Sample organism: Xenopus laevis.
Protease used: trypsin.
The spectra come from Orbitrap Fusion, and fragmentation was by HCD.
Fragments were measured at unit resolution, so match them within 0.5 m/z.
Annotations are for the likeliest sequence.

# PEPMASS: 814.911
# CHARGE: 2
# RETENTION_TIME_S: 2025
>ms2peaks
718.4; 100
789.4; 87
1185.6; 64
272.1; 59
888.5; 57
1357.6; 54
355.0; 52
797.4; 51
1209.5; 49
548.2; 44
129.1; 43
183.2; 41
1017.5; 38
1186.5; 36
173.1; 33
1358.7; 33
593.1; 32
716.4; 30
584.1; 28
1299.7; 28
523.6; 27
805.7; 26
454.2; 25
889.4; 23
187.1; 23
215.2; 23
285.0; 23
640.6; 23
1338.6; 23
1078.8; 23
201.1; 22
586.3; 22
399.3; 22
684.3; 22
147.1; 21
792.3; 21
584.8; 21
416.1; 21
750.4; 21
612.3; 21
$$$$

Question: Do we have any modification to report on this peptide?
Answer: None to report.

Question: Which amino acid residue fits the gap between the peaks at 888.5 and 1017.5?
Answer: The residue matching the gap of 129.0 is glutamate (E), residue mass 129.0.

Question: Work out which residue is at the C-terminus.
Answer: Lysine [K].

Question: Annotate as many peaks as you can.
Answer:
- y1 +K, 147.1
- y5, 548.2
- y7 +GL, 718.4
- y8 +A, 789.4
- y9 +V, 888.5
- y10 +E, 1017.5
- y12 +PA, 1185.6
- y12^2, 593.1
- y14 +GG, 1299.7
- b2 +VT, 201.1
- b7, 612.3
- b13, 1209.5
- y1-18, 129.1
- b2-18, 183.2
- a2, 173.1
- a5, 416.1
- prec-18^2, 805.7
- y9+i, 889.4
- y12+i, 1186.5

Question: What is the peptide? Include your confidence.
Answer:
1. VTEGGPAEVAGLQTGDK, 99%

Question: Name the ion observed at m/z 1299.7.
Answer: The ion y14 accounts for m/z 1299.7: the last 14 residues (GGPAEVAGLQTGDK), charge 1+.

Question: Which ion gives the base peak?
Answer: At m/z 718.4 the ion is y7, which denotes the last 7 residues (GLQTGDK), charge 1+.

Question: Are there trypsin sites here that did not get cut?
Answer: Zero.

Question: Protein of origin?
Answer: Tax1-binding protein 3 (tax1bp3.S, Q6DKL6), residues 60 to 76.